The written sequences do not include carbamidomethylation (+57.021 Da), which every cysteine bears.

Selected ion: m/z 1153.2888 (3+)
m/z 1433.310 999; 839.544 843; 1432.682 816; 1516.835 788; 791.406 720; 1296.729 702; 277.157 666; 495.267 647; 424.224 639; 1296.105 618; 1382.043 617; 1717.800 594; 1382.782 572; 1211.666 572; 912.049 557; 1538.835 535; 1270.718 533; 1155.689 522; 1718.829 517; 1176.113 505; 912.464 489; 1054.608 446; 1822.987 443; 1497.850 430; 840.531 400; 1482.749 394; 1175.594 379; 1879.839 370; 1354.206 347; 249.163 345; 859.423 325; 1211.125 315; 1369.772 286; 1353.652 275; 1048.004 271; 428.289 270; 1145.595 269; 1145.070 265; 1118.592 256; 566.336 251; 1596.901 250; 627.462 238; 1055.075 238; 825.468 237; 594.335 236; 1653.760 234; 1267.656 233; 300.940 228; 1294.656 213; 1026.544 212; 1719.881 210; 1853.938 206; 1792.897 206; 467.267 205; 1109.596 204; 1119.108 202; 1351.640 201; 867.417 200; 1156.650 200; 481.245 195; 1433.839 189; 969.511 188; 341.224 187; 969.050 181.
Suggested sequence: YLFAVTGNGLANQGN[+0.9840]NPEVQVDTSKPDILILR
Conf.: 75%
Competing matches: none of these 25%
Precursor neutral mass: 3456.845 Da
Fragment annotation: y7 at 839.544, b2 at 277.157, b4 at 495.267, b3 at 424.224, y22++ at 1211.666, y11 at 1270.718, y10 at 1155.689, y21++ at 1176.113, y13 at 1497.850, a2 at 249.163, a5 at 566.336, y14 at 1596.901, y5 at 627.462, y19++ at 1055.075, b5 at 594.335, y18++ at 1026.544, a4 at 467.267, y20++ at 1119.108, y17++ at 969.050

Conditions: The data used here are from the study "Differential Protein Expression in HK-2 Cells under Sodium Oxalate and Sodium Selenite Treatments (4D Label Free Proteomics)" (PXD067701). organism=Homo sapiens. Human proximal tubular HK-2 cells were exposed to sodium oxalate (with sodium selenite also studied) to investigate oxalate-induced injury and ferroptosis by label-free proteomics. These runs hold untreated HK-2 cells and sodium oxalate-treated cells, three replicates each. Recorded for this sample: strain: HK-2; material: cells. Protease: trypsin. Instrument: Q Exactive; fragmentation: HCD.